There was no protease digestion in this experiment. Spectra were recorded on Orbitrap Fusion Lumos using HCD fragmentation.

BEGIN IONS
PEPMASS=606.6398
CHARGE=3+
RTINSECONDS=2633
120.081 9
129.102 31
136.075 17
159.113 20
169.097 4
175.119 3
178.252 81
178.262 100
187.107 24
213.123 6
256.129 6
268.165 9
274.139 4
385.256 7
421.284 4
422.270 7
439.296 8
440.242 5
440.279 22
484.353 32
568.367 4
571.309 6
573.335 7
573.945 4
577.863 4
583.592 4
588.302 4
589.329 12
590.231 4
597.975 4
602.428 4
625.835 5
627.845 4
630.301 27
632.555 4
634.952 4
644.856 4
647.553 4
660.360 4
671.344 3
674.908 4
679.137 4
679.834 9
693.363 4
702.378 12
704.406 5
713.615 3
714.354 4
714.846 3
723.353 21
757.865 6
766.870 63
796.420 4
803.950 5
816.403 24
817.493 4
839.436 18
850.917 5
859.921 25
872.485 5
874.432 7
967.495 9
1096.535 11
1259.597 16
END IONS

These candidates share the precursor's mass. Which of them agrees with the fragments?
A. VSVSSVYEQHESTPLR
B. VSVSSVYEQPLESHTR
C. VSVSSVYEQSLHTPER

Answer: A, VSVSSVYEQHESTPLR. Compare the matched b and y ions: 15 for A, 12 for B and 13 for C.

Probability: 99%
Peak assignments: [(136.08, "Y immonium"), (159.11, "a2"), (169.10, "b2-H2O"), (175.12, "y1"), (187.11, "b2"), (256.13, "int SVS-H2O"), (268.17, "b3-H2O"), (274.14, "int SVS"), (385.26, "y3"), (573.34, "y5"), (630.30, "y10 2+"), (679.83, "y11 2+"), (702.38, "y6"), (714.35, "y12-H2O 2+"), (714.85, "y12-NH3 2+"), (723.35, "y12 2+"), (757.87, "y13-H2O 2+"), (766.87, "y13 2+"), (816.40, "y14 2+"), (839.44, "y7"), (850.92, "y15-H2O 2+"), (859.92, "y15 2+"), (967.50, "y8"), (1096.54, "y9"), (1259.60, "y10")]